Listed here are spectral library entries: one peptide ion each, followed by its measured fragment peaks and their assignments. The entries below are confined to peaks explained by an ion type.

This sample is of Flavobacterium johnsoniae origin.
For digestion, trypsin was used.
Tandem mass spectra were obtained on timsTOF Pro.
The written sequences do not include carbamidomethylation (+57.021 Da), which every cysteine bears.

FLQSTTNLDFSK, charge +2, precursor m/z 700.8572
233.166 7 a2
234.144 3 y2
261.158 15 b2
381.215 8 y3
389.216 35 b3
496.243 15 y4
577.302 4 b5
609.321 28 y5
618.809 4 y11-NH3++
619.313 6 y11-NH3++ 13C
627.322 22 y11++
691.843 14 precursor-H2O++
723.364 34 y6
806.409 4 y7-H2O
824.414 26 y7
925.464 37 y8
1012.495 100 y9
1122.542 87 y10-H2O
1123.510 44 y10-NH3
1140.552 88 y10
1400.709 16 precursor
How sure: confident, 99%

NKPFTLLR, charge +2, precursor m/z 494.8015
373.729 17 y6++
401.291 4 y3
428.773 6 y7-H2O++
437.780 10 y7++
502.338 4 y4
649.400 12 y5
746.458 100 y6
874.563 7 y7
How sure: confident, 99%

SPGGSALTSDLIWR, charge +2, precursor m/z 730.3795
299.136 1 b4
329.185 2 int(GSAL)
361.196 2 y2
368.161 3 b5-H2O
386.165 1 b5
439.188 3 b6-H2O
445.743 3 y7++
457.201 6 b6
474.288 1 y3
552.277 5 b7-H2O
570.288 9 b7
587.367 8 y4
671.335 1 b8
677.858 1 y13-H2O++
678.361 2 y13-NH3++
686.867 8 y13++
687.365 10 y13++ 13C
789.425 11 y6
890.473 26 y7
986.489 2 b11
1003.554 17 y8
1074.600 13 y9
1099.566 1 b12
1218.650 5 y11
1275.664 7 y12
1459.749 100 precursor
How sure: confident, 99%